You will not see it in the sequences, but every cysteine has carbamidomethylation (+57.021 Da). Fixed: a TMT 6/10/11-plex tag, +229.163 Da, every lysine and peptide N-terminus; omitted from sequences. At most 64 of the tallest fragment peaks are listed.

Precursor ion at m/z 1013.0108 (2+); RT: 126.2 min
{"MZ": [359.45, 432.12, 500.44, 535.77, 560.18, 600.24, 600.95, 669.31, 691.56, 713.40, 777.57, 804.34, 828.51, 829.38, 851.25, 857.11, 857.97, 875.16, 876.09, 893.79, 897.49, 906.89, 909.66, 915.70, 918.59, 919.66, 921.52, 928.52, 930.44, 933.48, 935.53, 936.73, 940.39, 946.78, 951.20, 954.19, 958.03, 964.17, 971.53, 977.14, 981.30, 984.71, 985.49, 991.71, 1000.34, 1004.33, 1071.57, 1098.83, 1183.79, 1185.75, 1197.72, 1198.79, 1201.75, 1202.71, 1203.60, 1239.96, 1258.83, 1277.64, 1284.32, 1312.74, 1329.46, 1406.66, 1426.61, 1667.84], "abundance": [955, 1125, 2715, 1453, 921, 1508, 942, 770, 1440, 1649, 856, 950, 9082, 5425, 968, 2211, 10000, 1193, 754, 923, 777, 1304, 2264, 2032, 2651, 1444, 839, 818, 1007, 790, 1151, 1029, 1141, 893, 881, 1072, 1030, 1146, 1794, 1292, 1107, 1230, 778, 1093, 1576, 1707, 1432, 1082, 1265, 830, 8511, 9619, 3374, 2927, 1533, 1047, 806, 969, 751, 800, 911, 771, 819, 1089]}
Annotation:
m/z 971.53: y8
m/z 1197.72: y10 +PE
m/z 1312.74: y11 +D
m/z 777.57: y13++ +QL
m/z 359.45: b1 +E
m/z 600.24: b3 +LQ
m/z 713.40: b4 +L
m/z 828.51: b5 +D
m/z 1183.79: b8 +PEE
m/z 897.49: a6
m/z 1004.33: prec-H2O++
m/z 829.38: b5 iso1
Assignment: ELQLDPEEAYQSFAR
Confidence: 99%
Modified residues: only the fixed ones; Elemental formula: C87[13C]4H138N21[15N]O30; Precursor error: +0.8 ppm; Cleavages seen: 7 of 14; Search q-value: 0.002; Measured neutral mass: 2024.007 Da; Residues whose order the peaks leave open: P6-E7, A9-R15

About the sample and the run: The material is from Paratrimastix pyriformis. Experimental condition: material: cells; tmt channels: differential centrifugation subcellular fractions (LOPIT). The proteins were cleaved with trypsin. Spectra were recorded on Orbitrap Fusion using CID fragmentation. MS2 resolution: low (0.5 m/z tolerance).